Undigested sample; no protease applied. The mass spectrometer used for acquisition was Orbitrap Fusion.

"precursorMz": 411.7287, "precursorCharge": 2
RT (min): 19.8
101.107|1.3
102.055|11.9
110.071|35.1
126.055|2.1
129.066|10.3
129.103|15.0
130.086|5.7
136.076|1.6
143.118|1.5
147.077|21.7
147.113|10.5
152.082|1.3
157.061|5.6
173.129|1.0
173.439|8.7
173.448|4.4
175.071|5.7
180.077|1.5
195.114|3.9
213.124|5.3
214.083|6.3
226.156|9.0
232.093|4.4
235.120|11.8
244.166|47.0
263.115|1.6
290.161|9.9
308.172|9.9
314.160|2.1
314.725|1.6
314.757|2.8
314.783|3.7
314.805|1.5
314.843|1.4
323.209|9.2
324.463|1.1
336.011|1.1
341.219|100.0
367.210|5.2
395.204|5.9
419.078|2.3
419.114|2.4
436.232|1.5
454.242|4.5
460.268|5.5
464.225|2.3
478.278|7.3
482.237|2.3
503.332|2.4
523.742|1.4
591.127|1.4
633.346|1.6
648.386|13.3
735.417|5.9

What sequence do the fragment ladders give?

The precursor sits at m/z 411.7287 with charge 2+, so the neutral mass is 821.443 Da.

Series: y; read from: C-terminus; start: water plus a proton (19.018):
y1 147.113: +128.095 = K
y2 244.166: +97.053 = P
y3 341.219: +97.053 = P
y4 478.278: +137.059 = H
y6 648.386: +170.108 = a gap that could be A + V, or G + L/I
y7 735.417: +87.031 = S
From: last y ion; to: whole peptide (MH+); difference: 87.03 = S

In the b series, reading runs from the N-terminus and begins at a proton (1.007):
b2 175.071: +174.064 = a gap that could be A + C, or S + S
b3 232.093: +57.022 = G
b5 482.237: +250.144 = a gap that could be H + L/I
MH+ minus water minus the last b ion: 322.20 = residues left unassigned

Across the two ladders, b 232.093 to the complement of y 478.278: 113.09 = L/I

The spectrum matches SSGLHPPK, whose calculated mass is 821.440 Da. Note that the steps do not separate L from I.

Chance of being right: 99%
Ions assigned:
mz,ion
101.107,imm(K)
110.071,imm(H)
129.103,y1-H2O
130.086,y1-NH3
147.077,a2
147.113,y1
157.061,b2-H2O
175.071,b2
195.114,internal-PP
214.083,b3-H2O
226.156,y2-H2O
232.093,b3
235.120,internal-HP
244.166,y2
308.172,internal-GLH
323.209,y3-H2O
341.219,y3
395.204,internal-SGLH
454.242,a5
460.268,y4-H2O
464.225,b5-H2O
478.278,y4
482.237,b5
648.386,y6
735.417,y7